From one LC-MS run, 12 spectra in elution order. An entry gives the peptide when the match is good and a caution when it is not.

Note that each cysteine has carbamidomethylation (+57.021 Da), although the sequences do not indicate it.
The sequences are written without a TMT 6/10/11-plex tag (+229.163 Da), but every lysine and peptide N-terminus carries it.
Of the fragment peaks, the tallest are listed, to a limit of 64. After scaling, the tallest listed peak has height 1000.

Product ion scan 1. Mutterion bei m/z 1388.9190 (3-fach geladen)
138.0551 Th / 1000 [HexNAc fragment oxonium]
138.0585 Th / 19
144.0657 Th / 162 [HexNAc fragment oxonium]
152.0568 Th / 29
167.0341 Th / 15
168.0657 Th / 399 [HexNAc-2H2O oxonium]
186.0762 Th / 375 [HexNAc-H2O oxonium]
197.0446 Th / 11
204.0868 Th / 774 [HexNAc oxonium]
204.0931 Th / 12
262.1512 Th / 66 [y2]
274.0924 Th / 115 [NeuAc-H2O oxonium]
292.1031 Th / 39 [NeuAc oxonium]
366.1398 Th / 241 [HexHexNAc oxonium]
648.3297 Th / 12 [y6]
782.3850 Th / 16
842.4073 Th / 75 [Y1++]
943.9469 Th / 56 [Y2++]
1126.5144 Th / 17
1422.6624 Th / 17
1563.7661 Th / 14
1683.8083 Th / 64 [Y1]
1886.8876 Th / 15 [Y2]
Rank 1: SCINESAIDSR carrying about 2684 Da of N-glycan of unsettled composition - 0.90

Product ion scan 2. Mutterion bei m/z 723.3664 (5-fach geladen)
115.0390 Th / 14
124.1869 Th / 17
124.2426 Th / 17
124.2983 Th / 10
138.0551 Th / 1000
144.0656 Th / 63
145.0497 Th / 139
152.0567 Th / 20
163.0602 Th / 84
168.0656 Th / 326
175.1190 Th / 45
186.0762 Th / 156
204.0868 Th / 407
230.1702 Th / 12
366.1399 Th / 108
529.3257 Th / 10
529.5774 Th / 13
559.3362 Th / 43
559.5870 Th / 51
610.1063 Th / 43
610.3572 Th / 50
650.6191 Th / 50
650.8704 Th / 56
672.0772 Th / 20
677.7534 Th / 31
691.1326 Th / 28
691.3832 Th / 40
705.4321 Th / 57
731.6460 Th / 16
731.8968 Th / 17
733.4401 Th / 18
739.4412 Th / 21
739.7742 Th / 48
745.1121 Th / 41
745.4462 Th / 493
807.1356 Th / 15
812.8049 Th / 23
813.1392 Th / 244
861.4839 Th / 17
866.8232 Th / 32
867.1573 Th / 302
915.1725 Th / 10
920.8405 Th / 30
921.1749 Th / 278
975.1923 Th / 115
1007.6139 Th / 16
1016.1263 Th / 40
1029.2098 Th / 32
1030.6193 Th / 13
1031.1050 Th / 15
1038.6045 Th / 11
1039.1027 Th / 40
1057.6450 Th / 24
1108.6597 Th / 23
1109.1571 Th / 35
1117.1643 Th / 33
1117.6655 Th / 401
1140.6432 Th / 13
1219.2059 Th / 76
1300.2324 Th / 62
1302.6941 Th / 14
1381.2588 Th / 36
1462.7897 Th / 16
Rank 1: not identified

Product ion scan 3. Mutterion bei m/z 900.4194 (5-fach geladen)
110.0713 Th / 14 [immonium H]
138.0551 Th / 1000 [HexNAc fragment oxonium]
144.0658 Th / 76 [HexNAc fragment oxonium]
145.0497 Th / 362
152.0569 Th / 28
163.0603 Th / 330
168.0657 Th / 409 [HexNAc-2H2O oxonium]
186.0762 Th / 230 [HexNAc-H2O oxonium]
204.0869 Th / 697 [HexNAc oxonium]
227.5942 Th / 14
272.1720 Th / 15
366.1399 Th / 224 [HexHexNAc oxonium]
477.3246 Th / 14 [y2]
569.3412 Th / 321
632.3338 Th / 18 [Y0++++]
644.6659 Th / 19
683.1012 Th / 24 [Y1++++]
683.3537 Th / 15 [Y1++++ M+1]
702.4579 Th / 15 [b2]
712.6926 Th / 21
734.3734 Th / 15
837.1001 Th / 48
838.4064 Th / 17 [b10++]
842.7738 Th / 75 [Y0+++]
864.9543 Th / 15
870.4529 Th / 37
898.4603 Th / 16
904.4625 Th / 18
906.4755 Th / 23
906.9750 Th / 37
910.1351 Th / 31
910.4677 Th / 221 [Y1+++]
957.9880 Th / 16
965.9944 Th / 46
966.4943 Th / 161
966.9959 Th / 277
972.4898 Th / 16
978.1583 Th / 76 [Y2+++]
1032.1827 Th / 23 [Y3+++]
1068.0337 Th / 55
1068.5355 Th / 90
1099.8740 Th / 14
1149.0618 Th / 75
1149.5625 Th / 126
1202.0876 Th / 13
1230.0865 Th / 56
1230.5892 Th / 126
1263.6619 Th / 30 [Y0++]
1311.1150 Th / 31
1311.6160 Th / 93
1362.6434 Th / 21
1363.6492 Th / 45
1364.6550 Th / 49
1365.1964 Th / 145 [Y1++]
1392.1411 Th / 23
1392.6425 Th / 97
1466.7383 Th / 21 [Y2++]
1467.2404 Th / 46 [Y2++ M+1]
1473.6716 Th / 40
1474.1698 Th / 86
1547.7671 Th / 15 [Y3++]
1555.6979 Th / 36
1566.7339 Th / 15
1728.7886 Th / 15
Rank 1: KDTCAQECSHFNLTK with an N-glycan of about 1972 Da, composition not settled - 0.90

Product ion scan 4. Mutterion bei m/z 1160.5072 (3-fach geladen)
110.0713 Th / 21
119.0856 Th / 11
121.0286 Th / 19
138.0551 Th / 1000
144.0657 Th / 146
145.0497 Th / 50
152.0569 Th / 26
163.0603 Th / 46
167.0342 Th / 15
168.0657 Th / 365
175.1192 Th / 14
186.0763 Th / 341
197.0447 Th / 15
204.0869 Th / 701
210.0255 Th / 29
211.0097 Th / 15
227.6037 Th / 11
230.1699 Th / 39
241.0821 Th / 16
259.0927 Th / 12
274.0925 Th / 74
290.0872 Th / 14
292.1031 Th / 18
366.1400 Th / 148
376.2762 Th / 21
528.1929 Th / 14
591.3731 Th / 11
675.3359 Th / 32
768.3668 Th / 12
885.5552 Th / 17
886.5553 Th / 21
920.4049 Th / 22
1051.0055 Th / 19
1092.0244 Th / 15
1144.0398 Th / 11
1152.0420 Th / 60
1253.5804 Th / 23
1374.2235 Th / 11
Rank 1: no peptide assigned

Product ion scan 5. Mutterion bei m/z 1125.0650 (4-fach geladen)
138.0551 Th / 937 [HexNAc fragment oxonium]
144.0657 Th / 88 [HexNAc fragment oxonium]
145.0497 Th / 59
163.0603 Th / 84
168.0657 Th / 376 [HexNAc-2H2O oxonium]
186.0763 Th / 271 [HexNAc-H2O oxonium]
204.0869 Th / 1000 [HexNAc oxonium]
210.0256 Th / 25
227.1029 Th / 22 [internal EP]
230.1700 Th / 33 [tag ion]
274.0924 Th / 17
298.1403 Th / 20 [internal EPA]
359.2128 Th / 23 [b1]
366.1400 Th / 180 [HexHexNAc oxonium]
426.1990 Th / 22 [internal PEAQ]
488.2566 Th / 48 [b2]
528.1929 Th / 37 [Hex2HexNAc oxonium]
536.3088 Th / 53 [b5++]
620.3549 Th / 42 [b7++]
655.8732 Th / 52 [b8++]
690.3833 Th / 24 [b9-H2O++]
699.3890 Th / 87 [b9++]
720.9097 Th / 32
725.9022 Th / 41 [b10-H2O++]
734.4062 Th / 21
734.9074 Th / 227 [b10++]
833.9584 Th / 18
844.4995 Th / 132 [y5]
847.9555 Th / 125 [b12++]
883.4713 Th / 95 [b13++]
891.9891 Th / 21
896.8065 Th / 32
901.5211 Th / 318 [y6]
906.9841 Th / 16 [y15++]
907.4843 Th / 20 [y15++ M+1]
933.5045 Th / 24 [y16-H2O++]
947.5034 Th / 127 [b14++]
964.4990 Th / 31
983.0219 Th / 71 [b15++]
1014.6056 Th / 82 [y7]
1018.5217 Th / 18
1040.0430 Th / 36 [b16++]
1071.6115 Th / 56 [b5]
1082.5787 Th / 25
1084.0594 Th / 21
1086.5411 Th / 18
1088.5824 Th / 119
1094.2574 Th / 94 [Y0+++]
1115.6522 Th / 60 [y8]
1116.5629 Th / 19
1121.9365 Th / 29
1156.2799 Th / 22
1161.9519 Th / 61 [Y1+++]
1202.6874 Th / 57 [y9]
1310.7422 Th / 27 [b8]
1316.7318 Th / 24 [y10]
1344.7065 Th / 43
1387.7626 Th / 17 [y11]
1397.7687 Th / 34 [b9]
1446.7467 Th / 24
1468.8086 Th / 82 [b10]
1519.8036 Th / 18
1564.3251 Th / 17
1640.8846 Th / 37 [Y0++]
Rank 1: EEPKEPAASAPEAQANSTLGPKEEL plus an N-glycan near 1216 Da; its composition is open - 0.90

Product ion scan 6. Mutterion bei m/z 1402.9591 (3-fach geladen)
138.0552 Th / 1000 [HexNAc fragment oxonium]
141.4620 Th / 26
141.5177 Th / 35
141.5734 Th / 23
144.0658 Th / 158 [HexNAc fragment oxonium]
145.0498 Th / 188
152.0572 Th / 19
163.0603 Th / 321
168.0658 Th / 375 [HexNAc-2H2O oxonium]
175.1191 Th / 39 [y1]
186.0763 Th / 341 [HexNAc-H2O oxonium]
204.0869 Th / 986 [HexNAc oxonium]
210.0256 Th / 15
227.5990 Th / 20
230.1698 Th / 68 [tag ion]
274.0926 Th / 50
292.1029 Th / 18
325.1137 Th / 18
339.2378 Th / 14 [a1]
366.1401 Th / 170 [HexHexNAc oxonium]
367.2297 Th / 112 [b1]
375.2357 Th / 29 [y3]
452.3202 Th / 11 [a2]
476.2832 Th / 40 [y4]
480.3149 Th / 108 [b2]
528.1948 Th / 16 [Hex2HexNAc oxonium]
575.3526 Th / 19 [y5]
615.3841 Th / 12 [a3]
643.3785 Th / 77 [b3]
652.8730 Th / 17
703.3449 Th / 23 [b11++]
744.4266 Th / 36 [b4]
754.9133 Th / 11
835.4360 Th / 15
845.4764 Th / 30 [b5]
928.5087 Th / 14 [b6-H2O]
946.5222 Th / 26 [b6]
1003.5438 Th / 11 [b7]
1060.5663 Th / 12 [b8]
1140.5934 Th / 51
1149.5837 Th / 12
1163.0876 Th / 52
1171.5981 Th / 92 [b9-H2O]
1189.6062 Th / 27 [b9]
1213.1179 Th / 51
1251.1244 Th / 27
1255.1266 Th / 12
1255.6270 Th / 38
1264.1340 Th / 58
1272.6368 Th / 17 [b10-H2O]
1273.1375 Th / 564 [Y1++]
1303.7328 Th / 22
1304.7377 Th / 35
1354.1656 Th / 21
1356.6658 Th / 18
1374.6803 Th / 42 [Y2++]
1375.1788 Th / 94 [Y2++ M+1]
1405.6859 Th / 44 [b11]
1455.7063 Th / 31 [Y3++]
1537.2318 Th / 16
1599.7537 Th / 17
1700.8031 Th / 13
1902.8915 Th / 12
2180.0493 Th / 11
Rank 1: HLYTTTGGETDFTNVTSLR with an N-glycan of about 1865 Da, composition not settled - 0.90

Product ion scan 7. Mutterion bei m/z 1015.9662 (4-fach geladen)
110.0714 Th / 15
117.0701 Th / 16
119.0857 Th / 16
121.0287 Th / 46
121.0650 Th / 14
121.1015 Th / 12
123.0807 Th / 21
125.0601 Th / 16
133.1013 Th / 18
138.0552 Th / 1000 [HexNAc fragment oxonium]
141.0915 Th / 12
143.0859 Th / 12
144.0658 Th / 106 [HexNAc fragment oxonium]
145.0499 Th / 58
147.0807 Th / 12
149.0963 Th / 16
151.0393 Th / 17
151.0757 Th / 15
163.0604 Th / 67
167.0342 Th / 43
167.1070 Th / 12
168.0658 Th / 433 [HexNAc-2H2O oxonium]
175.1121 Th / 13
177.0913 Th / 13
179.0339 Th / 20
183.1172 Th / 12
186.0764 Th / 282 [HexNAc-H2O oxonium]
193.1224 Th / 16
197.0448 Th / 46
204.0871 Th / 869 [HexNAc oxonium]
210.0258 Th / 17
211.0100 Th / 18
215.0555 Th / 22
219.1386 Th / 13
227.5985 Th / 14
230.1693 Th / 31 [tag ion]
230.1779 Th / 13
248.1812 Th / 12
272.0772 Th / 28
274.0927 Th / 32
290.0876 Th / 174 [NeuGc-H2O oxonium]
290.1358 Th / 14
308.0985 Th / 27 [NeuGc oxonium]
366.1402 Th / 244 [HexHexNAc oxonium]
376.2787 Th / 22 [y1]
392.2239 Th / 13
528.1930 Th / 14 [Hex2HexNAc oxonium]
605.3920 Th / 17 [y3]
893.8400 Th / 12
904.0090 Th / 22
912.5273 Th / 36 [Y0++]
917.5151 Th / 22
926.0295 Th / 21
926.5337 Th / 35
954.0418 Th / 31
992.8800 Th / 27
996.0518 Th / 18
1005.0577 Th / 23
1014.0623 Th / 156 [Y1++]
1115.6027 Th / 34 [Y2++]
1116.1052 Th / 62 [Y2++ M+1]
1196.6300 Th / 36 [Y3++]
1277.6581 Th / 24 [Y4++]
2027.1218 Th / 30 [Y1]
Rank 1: YLNETQQLTQK, glycosylated (about 2237 Da of glycan, composition uncertain) - 0.90

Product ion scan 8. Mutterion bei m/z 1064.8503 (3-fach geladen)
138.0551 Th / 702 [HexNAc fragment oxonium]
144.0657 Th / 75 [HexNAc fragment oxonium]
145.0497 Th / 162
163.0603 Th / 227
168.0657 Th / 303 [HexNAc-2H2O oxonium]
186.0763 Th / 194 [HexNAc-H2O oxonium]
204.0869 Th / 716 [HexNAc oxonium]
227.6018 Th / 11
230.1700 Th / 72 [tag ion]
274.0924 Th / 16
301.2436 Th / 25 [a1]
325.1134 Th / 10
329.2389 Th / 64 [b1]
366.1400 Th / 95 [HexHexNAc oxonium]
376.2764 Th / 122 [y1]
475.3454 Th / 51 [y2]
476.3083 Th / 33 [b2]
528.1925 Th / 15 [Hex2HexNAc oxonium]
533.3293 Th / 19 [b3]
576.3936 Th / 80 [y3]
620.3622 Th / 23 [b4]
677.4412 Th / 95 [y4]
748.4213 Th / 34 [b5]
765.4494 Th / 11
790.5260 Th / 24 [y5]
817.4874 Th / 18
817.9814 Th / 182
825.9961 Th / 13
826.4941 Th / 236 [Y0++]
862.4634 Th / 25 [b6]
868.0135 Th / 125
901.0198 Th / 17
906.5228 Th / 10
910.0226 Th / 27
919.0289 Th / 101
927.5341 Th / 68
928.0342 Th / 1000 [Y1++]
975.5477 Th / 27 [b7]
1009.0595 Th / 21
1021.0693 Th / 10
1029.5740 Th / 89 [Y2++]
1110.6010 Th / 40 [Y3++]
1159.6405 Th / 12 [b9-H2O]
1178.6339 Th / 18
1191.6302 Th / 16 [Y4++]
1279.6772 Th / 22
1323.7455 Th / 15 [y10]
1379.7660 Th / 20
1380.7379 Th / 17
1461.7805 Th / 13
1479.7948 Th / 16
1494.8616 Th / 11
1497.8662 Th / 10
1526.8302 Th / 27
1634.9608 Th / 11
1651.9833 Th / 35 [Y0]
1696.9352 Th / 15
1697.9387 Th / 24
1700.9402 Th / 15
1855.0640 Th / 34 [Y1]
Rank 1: VFGSQNLTTVK, glycosylated (about 1541 Da of glycan, composition uncertain) - 0.90

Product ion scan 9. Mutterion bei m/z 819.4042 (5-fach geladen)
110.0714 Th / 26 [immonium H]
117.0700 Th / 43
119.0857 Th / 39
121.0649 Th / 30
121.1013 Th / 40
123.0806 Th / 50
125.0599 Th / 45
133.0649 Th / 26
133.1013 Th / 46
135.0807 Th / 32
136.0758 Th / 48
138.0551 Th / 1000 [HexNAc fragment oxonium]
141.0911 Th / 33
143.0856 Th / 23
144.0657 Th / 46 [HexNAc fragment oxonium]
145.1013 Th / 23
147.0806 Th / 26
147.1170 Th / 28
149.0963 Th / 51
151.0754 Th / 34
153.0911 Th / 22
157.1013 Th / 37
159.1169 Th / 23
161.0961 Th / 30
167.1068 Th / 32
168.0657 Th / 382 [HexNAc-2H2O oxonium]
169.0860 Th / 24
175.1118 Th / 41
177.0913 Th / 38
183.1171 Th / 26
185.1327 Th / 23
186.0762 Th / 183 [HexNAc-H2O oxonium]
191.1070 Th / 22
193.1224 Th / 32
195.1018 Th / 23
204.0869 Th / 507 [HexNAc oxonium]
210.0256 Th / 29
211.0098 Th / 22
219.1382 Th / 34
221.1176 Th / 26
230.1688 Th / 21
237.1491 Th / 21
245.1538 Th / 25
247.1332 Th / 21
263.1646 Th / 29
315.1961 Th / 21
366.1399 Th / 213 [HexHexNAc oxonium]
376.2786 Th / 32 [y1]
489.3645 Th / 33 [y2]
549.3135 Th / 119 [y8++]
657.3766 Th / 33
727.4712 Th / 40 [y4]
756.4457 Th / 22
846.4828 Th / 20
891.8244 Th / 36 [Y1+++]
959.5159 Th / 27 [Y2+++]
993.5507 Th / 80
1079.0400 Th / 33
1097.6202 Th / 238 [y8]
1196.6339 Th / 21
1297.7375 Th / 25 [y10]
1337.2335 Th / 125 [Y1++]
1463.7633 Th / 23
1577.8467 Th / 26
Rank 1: VNLSFPSAQSLPASDTHLK, glycosylated (about 1623 Da of glycan, composition uncertain) - 0.90

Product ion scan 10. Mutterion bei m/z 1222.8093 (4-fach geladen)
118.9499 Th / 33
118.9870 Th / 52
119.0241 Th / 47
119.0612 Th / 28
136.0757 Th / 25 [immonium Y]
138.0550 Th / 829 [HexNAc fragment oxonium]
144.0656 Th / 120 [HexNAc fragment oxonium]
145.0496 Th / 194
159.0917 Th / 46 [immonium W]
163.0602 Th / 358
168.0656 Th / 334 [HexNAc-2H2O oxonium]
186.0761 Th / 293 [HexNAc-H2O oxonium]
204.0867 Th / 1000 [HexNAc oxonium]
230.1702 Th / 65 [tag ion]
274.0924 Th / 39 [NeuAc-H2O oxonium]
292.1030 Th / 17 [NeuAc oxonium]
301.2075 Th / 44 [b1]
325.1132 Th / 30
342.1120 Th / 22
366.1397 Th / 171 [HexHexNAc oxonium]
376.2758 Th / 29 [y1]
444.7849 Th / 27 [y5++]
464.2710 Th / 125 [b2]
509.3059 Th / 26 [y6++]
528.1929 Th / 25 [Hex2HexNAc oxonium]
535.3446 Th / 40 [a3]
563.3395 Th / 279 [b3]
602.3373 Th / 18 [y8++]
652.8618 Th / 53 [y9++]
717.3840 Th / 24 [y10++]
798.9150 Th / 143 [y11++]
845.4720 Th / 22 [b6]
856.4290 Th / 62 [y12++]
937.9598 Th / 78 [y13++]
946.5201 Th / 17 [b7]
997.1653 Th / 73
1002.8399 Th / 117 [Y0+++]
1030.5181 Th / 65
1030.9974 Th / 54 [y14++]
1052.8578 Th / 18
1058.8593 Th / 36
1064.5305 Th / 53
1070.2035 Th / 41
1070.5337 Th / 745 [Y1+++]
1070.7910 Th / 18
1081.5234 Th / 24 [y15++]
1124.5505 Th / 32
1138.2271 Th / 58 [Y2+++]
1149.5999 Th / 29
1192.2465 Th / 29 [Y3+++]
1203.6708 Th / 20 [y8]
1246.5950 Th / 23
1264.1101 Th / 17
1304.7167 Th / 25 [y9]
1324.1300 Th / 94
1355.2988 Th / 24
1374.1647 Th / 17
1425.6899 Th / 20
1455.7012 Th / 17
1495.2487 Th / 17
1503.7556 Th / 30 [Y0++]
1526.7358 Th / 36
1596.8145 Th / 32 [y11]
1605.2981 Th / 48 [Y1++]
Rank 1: AYVPNATWYDYETGEELGWRK with an N-glycan of about 1882 Da, composition not settled - 0.90

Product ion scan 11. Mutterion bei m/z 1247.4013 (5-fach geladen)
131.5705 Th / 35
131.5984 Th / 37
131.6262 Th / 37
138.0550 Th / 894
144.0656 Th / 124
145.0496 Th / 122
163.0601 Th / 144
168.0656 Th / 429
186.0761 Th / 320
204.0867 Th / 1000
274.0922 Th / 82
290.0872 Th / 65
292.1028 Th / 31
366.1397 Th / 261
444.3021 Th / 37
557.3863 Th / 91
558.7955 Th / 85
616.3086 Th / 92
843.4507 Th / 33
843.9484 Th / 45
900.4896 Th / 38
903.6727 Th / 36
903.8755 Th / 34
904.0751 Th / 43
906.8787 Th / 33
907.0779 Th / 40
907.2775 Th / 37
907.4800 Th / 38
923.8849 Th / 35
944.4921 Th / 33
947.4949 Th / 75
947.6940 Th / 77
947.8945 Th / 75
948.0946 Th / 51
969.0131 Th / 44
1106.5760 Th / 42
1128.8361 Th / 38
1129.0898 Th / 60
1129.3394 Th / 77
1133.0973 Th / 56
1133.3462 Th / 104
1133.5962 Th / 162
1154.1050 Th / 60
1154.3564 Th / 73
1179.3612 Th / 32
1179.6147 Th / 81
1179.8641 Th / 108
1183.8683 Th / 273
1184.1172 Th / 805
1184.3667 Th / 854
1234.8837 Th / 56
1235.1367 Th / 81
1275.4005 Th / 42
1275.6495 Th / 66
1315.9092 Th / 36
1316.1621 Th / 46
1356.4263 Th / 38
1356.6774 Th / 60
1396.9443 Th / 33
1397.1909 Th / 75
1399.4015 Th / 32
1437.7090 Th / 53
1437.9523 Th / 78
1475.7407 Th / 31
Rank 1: no peptide assigned

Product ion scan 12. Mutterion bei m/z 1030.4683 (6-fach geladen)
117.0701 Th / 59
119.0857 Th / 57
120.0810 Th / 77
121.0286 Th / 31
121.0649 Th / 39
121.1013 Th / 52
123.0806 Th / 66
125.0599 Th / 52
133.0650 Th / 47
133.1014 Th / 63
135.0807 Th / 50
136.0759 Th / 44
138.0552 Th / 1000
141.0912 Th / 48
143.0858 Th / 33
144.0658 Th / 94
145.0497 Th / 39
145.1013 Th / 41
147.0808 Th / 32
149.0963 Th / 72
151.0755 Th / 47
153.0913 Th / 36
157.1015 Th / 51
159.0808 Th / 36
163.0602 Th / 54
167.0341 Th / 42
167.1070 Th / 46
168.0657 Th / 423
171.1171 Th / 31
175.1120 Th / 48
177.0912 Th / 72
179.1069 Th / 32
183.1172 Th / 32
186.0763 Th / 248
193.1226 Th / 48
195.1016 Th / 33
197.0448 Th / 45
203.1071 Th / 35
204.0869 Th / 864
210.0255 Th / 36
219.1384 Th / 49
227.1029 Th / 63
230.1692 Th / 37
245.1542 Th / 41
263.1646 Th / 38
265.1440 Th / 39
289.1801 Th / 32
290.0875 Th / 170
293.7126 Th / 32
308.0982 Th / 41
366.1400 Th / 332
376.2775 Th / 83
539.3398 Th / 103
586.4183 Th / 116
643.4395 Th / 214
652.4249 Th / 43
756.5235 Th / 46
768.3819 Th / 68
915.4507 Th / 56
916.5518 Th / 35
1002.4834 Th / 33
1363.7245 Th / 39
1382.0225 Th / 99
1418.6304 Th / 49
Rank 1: no peptide assigned

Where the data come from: Source organism: Mus musculus. This study builds a tissue-resolved N-glycoproteome and proteome atlas of adult male and female C57BL/6N mice across 19 tissues to find sex-linked glycosylation differences. For each tissue, digests from five male and five female mice plus a pooled reference were TMT11plex-labelled, then analysed as HILIC-enriched glycopeptide and unenriched peptide fractions. RIPA lysis, acetone precipitation, reduction/alkylation, trypsin digestion, TMT11plex labelling per tissue (5 male, 5 female, pooled reference), ZIC-HILIC glycopeptide enrichment; nanoLC on Aurora column, Orbitrap Exploris 240, positive DDA, stepped HCD for glycopeptides. Recorded for this sample: strain: C57BL/6N; material: small intestine; extract: glycopeptide enriched (ZIC-HILIC); sex: 5 male and 5 female mice plus pooled reference in one TMT set. Proteolysis was carried out with trypsin. Measured on Orbitrap Exploris 240 (HCD).